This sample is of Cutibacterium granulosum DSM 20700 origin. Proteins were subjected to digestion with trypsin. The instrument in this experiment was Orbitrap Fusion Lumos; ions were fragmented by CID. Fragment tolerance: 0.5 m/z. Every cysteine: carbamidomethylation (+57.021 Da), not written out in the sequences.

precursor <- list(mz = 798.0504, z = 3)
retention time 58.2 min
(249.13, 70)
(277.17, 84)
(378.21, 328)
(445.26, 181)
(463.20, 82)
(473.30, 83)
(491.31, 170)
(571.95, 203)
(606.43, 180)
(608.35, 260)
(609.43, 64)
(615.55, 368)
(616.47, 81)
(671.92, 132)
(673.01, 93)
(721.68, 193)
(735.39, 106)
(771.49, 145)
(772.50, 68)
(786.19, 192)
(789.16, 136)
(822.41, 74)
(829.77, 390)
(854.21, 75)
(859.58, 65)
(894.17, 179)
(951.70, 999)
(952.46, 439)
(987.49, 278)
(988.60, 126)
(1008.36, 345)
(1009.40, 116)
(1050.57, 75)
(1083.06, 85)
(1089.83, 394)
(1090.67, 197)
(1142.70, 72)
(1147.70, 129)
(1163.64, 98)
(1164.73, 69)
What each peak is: 859.58 y7, 1142.70 y10 +PAD, 571.95 y10++, 615.55 y11++ +S, 671.92 y12++ +L, 721.68 y13++ +V, 786.19 y14++ +E, 829.77 y15++ +S, 894.17 y16++ +E, 951.70 y17++ +D, 1008.36 y18++ +I, 1089.83 y19++ +Y, 378.21 b3 +VDY, 491.31 b4 +I, 606.43 b5 +D, 735.39 b6 +E, 822.41 b7 +S, 1050.57 b9 +EV, 1163.64 b10 +L, 608.35 y5-NH3, 473.30 b4-H2O, 609.43 y5-NH3 13C, 1164.73 b10 13C
Call: VDYIDESEVLSPADYANHINK [99%]
Chemical formula: C105H158N26O38
Monoisotopic mass: 2391.1230 Da
Error: +2.6 ppm
Bond coverage: 11 of 20
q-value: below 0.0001
Source protein: Pyridoxal 5'-phosphate synthase subunit PdxS (pdxS, A0A9X5LS62)
Observed mass: 2391.129 Da